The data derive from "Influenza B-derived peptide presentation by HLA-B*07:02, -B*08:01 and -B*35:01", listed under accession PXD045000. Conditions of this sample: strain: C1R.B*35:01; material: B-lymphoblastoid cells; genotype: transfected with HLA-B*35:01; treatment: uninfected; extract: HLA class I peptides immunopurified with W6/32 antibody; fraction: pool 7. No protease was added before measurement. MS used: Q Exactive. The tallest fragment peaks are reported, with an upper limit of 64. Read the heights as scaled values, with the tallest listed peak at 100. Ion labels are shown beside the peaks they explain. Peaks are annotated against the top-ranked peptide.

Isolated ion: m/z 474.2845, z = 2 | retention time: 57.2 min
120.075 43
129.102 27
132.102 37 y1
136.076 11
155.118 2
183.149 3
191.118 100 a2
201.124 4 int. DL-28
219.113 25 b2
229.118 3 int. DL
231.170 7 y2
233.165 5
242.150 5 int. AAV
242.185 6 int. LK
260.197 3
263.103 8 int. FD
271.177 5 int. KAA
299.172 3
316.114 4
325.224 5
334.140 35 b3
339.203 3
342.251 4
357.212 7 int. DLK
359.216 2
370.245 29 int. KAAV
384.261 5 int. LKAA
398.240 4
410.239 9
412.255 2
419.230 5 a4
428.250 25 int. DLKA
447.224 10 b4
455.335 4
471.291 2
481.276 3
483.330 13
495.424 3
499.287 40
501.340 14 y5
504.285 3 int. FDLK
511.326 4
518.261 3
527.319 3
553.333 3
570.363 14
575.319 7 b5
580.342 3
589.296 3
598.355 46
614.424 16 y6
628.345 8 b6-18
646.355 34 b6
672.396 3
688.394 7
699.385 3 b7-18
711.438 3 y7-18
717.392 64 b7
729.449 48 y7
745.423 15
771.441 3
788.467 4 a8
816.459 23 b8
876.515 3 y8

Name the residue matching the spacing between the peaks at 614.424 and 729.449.
The distance between the peaks is 115.025, which fits the residue mass of aspartate (D), 115.027.

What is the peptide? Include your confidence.
AFDLKAAVL
Probability correct: 0.99

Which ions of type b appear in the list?
b2, b3, b4, b5, b6, b7 and b8.

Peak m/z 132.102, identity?
The identity of the m/z 132.102 peak is y1: the last residue (L), charge 1+.

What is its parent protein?
Delta-aminolevulinic acid dehydratase (ALAD, P13716), residues 293 to 301.

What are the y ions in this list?
y1, y2, y5, y6, y7 and y8.